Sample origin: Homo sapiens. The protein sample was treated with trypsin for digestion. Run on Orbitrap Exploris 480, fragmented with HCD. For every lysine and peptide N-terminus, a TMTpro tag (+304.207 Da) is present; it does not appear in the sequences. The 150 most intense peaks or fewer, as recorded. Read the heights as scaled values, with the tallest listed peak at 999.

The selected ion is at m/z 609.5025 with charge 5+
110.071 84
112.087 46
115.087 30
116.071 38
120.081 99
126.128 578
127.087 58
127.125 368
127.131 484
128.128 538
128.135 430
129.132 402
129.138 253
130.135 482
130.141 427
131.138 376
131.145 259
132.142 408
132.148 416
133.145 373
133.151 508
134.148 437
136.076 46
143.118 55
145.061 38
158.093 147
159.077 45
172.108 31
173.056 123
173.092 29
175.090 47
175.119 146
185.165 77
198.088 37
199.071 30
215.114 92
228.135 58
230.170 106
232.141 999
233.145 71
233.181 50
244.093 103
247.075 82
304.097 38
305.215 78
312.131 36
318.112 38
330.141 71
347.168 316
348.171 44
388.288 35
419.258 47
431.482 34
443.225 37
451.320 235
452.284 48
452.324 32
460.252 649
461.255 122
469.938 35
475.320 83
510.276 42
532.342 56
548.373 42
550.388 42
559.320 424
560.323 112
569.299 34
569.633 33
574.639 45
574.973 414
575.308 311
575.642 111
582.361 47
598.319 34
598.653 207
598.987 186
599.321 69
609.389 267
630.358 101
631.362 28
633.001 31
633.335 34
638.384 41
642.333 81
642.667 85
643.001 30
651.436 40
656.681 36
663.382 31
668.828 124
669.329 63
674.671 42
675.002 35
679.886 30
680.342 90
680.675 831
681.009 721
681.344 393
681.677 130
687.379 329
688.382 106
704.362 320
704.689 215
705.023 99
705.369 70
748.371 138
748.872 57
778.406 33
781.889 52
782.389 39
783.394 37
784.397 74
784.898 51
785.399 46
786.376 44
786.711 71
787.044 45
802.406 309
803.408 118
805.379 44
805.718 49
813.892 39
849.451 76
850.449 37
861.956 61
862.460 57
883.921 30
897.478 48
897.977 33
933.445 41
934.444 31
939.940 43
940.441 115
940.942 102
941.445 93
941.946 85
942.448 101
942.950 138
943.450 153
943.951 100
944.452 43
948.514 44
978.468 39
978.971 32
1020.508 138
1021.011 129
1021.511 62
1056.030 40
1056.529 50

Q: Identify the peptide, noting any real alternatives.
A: FHDKRDAEDAMDAMDGAVLDGR - 99%

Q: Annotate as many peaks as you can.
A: y1 175.119 | y2 232.141 | y3 347.168 | y4 460.252 | y5 559.320 | y6 630.358 | y7 687.379 | y8 802.406 | y9 933.445 | b1 452.284 | b6+++ 469.938 | b9++ 861.956 | b9+++ 574.973 | b10++ 897.478 | b10+++ 598.653 | b11+++ 642.333 | b12++ 1020.508 | b12+++ 680.675 | b13++ 1056.030 | b15+++ 786.376 | b16+++ 805.379 | y1-NH3 158.093 | y2-NH3 215.114 | y3-NH3 330.141 | y4-NH3 443.225 | y8-H2O 784.397 | int(DG-CO) 145.061 | int(DG) 173.056 | int(GAV) 228.135 | int(DGA) 244.093 | int(MD) 247.075 | int(MDG) 304.097 | int(DAM) 318.112 | immonium H 110.071 | immonium R-NH3 112.087 | immonium F 120.081 | cleaved tag 305.215 | reporter 126.128 | reporter 127.125 | reporter 127.131 | reporter 128.128 | reporter 128.135 | reporter 129.132 | reporter 129.138 | reporter 130.135 | reporter 130.141 | reporter 131.138 | reporter 131.145 | reporter 132.142 | reporter 132.148 | reporter 133.145 | reporter 133.151 | reporter 134.148 | y2 M+1 233.145 | y3 M+1 348.171 | y4 M+1 461.255 | y5 M+1 560.323 | b9+++ M+1 575.308 | b9+++ M+2 575.642 | b10+++ M+1 598.987 | b10+++ M+2 599.321 | y6 M+1 631.362 | b11+++ M+1 642.667 | b11+++ M+2 643.001 | b12+++ M+1 681.009 | b12+++ M+2 681.344 | b12+++ M+3 681.677 | y7 M+1 688.382 | y8-H2O M+1 785.399 | b15+++ M+1 786.711 | b15+++ M+2 787.044 | y8 M+1 803.408 | b16+++ M+1 805.718 | b9++ M+1 862.460 | b10++ M+1 897.977 | y9 M+1 934.444 | b12++ M+1 1021.011 | b12++ M+2 1021.511 | b13++ M+1 1056.529

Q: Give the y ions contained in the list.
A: y1, y2, y3, y4, y5, y6, y7, y8 and y9.